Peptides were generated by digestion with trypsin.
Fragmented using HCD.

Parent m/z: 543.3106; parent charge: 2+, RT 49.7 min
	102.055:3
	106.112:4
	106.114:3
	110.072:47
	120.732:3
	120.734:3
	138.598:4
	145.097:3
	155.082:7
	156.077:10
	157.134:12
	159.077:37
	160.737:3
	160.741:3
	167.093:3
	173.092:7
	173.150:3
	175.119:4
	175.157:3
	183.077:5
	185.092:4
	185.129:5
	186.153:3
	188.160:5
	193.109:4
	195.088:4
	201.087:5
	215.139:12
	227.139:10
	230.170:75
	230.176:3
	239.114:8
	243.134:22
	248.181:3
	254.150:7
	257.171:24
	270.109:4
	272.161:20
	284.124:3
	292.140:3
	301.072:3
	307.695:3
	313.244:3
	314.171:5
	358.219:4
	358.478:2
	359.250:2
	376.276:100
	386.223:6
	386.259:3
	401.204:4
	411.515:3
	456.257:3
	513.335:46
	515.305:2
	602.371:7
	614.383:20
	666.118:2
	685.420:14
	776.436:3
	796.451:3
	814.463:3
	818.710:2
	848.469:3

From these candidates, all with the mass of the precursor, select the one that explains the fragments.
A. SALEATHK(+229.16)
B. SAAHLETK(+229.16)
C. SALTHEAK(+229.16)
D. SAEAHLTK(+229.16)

A, that is, SALEATHK(+229.16).

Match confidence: high
Fragment assignments: 376.276 y1 | 513.335 y2 | 614.383 y3 | 685.420 y4 | 814.463 y5 | 159.077 b2 | 272.161 b3 | 401.204 b4 | 359.250 y1-NH3 | 796.451 y5-H2O | 254.150 b3-H2O | 145.097 internal-AT-CO | 155.082 internal-AT-H2O | 157.134 internal-AL-CO | 173.092 internal-AT | 183.077 internal-EA-H2O | 185.129 internal-AL | 201.087 internal-EA | 215.139 internal-LE-CO | 239.114 internal-TH | 243.134 internal-LE | 314.171 internal-ALE | 102.055 immonium E | 110.072 immonium H | 230.170 cleaved tag